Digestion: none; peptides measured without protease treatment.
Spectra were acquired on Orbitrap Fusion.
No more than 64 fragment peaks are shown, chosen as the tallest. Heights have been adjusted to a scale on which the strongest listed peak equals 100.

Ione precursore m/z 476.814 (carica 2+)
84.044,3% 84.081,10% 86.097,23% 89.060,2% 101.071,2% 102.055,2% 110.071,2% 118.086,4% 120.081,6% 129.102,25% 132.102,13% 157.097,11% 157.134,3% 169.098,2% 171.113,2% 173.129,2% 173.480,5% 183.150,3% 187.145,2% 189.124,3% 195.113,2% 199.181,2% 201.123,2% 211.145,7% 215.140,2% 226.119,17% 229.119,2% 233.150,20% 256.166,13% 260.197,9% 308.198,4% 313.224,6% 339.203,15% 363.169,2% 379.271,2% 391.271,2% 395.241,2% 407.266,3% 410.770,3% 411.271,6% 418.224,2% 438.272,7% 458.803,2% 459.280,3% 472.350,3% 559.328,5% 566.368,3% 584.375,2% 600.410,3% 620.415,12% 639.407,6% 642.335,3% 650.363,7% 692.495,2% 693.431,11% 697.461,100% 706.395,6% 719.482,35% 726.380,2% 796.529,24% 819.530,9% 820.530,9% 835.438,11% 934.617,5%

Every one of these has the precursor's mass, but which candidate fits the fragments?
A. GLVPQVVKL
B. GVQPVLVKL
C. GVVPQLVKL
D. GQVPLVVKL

Chosen: C (GVVPQLVKL).

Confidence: 99%
What each peak is: 84.044 -> imm(Q-NH3), 84.081 -> imm(K-NH3), 86.097 -> imm(L/I), 101.071 -> imm(Q), 129.102 -> a2, 132.102 -> y1, 157.097 -> b2, 226.119 -> int PQ, 256.166 -> b3, 260.197 -> y2, 339.203 -> int PQL, 411.271 -> b8²⁺, 438.272 -> int VPQL, 472.350 -> y4, 566.368 -> int PQLVK, 600.410 -> y5, 693.431 -> b7, 697.461 -> y6, 796.529 -> y7
Probably co-isolated: KLAPPLVTL, 2+, precursor 476.32. Ions: 233.150 -> y2, 313.224 -> b3, 620.415 -> b6, 639.407 -> y6, 719.482 -> b7, 820.530 -> b8